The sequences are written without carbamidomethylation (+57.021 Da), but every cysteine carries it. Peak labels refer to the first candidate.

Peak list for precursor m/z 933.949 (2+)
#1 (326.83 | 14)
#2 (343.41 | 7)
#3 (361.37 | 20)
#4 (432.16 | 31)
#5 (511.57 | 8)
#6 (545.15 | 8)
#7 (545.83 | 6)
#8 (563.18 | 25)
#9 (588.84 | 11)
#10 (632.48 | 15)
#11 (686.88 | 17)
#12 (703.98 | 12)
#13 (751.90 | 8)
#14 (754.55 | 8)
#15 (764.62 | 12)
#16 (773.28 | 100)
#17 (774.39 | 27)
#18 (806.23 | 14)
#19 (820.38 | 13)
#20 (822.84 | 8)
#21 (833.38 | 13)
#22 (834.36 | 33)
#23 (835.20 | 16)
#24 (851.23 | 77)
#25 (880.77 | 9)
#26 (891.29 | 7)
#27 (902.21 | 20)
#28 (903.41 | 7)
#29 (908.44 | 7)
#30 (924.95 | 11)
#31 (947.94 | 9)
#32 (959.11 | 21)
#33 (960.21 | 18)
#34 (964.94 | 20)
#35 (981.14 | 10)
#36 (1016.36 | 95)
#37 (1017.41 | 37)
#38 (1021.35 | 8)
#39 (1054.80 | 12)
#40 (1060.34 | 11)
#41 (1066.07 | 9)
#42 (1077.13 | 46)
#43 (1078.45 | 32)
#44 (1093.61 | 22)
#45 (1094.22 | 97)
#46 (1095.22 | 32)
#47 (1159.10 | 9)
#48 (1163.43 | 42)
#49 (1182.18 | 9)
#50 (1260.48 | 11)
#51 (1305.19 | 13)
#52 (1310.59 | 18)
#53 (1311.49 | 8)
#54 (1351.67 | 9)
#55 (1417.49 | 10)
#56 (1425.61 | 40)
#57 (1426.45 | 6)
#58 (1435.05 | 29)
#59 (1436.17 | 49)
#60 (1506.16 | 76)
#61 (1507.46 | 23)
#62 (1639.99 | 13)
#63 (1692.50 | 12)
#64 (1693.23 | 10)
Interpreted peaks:
mz,ion
432.16,y3
563.18,y4
773.28,y6
902.21,y7
959.11,y8
1016.36,y9
1163.43,y10
1310.59,y11
1425.61,y12
820.38,y14++
703.98,b6
851.23,b7
908.44,b8
1094.22,b10
1692.50,b15
545.15,y4-H2O
833.38,b7-H2O
834.36,b7-NH3
891.29,b8-NH3
1417.49,b13-H2O
924.95,p-H2O++
774.39,y6 M+1
835.20,b7-NH3 M+1
903.41,y7 M+1
1017.41,y9 M+1
1095.22,b10 M+1
1311.49,y11 M+1
1426.45,y12 M+1
Possible sequences:
* NLDVDFFGGEPLMAWR (very strong)
Mods: none
Elemental formula: C86H123N21O24S
Explained intensity: 58%
Protein's organism: Trichococcus patagoniensis

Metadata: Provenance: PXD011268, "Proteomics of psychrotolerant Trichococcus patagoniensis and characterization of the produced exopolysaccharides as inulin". The origin of the sample is Trichococcus patagoniensis. Conditions of this sample: strain: DSM 18806T; material: cells; treatment: growth at 30 °C; extract: French press lysate, in-gel tryptic digest; fraction: gel slice b. Proteolysis was carried out with trypsin. MS instrument: LTQ Orbitrap | fragmentation: CID. Low-resolution MS/MS; allow 0.5 m/z on fragment masses.